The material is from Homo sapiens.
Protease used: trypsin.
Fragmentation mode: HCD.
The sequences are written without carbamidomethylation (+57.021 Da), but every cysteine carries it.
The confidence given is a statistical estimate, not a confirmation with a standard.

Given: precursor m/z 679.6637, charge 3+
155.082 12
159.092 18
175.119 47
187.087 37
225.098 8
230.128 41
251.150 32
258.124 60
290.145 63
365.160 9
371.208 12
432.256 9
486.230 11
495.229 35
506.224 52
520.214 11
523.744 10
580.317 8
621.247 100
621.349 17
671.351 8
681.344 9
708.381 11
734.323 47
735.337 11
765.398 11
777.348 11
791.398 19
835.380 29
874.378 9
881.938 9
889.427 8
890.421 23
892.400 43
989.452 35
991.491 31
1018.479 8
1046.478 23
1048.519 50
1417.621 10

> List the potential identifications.
1. AWLLHSGPEGPGTLDTDDR (very strong, 99%)

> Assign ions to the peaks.
| m/z | ion |
|---|---|
| 155.08 | int GP |
| 159.09 | W immonium |
| 175.12 | y1 |
| 225.10 | int HS |
| 230.13 | a2 |
| 251.15 | int LH |
| 258.12 | b2 |
| 290.15 | y2 |
| 371.21 | b3 |
| 486.23 | y9-H2O^2 |
| 495.23 | y9^2 |
| 506.22 | y4 |
| 523.74 | y10^2 |
| 621.25 | y5 |
| 621.35 | b5 |
| 708.38 | b6 |
| 734.32 | y6 |
| 765.40 | b7 |
| 777.35 | y15^2 |
| 835.38 | y7 |
| 874.38 | y8-H2O |
| 890.42 | y17^2 |
| 892.40 | y8 |
| 989.45 | y9 |
| 991.49 | b9 |
| 1046.48 | y10 |
| 1048.52 | b10 |

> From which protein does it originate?
AP-5 complex subunit zeta-1 (AP5Z1, O43299), residues 248 to 266.

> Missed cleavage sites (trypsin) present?
None.